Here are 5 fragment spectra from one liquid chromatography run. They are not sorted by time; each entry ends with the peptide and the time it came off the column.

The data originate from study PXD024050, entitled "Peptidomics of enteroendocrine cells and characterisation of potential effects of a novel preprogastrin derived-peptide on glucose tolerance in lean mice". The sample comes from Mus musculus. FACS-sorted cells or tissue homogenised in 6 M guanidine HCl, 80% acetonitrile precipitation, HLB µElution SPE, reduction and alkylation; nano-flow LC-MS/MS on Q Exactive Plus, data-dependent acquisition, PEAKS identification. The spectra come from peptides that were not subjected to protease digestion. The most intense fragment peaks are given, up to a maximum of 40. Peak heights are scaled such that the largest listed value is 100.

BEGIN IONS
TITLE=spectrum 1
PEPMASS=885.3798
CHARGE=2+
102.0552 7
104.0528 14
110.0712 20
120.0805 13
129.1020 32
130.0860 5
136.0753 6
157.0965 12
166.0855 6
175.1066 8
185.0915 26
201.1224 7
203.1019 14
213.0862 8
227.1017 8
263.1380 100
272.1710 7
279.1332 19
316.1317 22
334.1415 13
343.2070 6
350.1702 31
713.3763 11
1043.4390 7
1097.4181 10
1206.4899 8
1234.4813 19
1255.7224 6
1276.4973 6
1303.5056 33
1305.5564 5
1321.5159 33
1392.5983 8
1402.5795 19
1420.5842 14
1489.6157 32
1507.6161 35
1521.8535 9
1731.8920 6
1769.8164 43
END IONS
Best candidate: TTMMKEEMDHSVSPF (near certain)
Fragment ions:
263.1380  y2
1507.6161  b13
1303.5056  b11-H2O
1321.5159  b11
1489.6157  b13-H2O
350.1702  y3
185.0915  b2-H2O
316.1317  b3-H2O
110.0712  immonium H
1402.5795  b12-H2O
1234.4813  b10
203.1019  b2
104.0528  immonium M
1420.5842  b12
334.1415  b3
120.0805  immonium F
1097.4181  b9
1206.4899  a10
175.1066  a2
1392.5983  a12
102.0552  immonium E
166.0855  y1
Recorded at 70.7 min

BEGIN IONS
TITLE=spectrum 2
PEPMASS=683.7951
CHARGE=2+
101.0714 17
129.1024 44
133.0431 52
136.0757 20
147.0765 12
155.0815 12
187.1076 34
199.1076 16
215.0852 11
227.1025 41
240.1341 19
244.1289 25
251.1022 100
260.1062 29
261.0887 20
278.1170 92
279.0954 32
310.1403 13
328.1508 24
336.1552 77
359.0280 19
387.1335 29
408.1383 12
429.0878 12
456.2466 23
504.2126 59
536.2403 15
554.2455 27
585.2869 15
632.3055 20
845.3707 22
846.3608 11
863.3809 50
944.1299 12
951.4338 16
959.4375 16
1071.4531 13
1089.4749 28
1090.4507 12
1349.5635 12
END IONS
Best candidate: DYEKPETPEC[Carbamidomethyl]V (near certain)
Fragment ions:
251.1022  a2
278.1170  y2
504.2126  y4
133.0431  immonium C(cam)
863.3809  b7
227.1025  int(PE)
279.0954  b2
387.1335  int(PEC[Carbamidomethyl])
260.1062  y2-H2O
1089.4749  b9
554.2455  int(PETPE)
328.1508  int(PET)
456.2466  int(KPET)
845.3707  b7-H2O
136.0757  immonium Y
261.0887  b2-H2O
199.1076  int(TP)
959.4375  y8
536.2403  b4
1071.4531  b9-H2O
310.1403  int(PET-H2O)
408.1383  b3
846.3608  b7-NH3
Recorded at 36.7 min

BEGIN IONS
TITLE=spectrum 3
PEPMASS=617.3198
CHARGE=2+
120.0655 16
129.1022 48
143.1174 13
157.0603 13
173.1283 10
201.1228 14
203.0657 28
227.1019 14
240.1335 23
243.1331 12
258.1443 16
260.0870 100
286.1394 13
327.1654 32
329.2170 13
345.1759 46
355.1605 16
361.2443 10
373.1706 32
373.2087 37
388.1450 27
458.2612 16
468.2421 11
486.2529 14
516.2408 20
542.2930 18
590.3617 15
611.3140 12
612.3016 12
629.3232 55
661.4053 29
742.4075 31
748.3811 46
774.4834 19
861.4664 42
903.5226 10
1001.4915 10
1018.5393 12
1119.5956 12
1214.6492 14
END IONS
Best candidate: SDGLLSGNEKIT (near certain)
Fragment ions:
260.0870  b3
748.3811  y7
345.1759  a4
861.4664  y8
373.1706  b4
203.0657  b2
388.1450  int(SGNE)
240.1335  int(LSG-H2O)
355.1605  b4-H2O
458.2612  a5
258.1443  int(LSG)
120.0655  y1
486.2529  b5
286.1394  int(DGL)
612.3016  b7-H2O
468.2421  b5-H2O
361.2443  y3
1001.4915  b10
Recorded at 58.5 min

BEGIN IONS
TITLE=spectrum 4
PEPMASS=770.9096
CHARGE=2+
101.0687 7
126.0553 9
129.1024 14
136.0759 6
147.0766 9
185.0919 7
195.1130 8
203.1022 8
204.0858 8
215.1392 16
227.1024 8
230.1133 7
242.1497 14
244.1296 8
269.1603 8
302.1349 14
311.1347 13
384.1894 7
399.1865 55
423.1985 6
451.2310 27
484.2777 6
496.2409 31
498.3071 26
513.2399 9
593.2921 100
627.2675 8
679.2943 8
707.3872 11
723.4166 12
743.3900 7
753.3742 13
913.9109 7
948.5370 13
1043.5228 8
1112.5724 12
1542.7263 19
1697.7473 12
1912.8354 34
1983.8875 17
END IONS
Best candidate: LQKQPQPQPPPPEG (near certain)
Fragment ions:
593.2921  y6
399.1865  y4
496.2409  y5
451.2310  int(QPQP)
498.3071  b4
242.1497  b2
302.1349  y3
948.5370  b8
723.4166  b6
227.1024  int(PE)
1043.5228  y10
195.1130  int(PP)
Recorded at 42.1 min

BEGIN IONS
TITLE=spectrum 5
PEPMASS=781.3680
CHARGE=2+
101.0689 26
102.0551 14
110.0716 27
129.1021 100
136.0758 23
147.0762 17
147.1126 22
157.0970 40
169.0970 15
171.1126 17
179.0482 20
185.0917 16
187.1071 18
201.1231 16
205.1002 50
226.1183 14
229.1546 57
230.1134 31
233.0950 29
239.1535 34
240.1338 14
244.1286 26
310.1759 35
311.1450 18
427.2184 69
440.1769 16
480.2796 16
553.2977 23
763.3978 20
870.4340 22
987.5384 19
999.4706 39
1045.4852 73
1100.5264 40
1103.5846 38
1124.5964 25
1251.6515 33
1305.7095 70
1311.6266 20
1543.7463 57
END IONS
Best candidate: TMTQTEQFDAVYK (very likely)
Fragment ions:
129.1021  y1-H2O
205.1002  a2
1100.5264  y9
999.4706  y8
310.1759  y2
233.0950  b2
136.0758  immonium Y
870.4340  y7
147.1126  y1
1311.6266  y11-H2O
480.2796  y4
102.0551  immonium E
Recorded at 58.8 min